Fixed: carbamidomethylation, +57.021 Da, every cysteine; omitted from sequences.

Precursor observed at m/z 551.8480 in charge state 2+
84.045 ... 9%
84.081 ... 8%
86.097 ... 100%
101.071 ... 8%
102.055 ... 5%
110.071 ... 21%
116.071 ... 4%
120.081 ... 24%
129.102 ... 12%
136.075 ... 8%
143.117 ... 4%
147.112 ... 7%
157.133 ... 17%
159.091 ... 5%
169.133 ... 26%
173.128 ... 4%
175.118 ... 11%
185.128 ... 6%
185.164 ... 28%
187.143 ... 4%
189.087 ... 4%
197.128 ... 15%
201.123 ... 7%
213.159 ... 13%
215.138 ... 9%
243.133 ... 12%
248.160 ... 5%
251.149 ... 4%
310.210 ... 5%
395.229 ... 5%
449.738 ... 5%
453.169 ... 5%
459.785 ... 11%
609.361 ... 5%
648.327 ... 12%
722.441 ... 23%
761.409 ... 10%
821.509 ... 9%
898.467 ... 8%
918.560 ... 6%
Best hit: ALPVLTLFTK, high, 99%
Modifications: none | Formula: C54H91N11O13 | Share of listed intensity explained: 70% | Protein: Glutaredoxin-like protein C5orf63 homolog (Q9CWB7) | Location: 28-37 | Order taken from the database: A1-L2, T6-L7
Fragment ions: y1 at 147.112; y2 at 248.160; y3 at 395.229; y5 at 609.361; y6 at 722.441; y7 at 821.509; y8 at 918.560; y8++ at 459.785; b2 at 185.128; y1-H2O at 129.102; a2 at 157.133; internal PV-CO at 169.133; internal VL-CO at 185.164; internal LT-CO at 187.143; internal PV at 197.128; internal VL at 213.159; internal LT at 215.138; internal LPV at 310.210; immonium K-NH3 at 84.081; immonium L/I at 86.097; immonium F at 120.081

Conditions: Sample: Mus musculus. Sample conditions: genotype: wild type. The peptides come from proteins digested with trypsin. Instrument: Q Exactive Plus; fragmentation: HCD.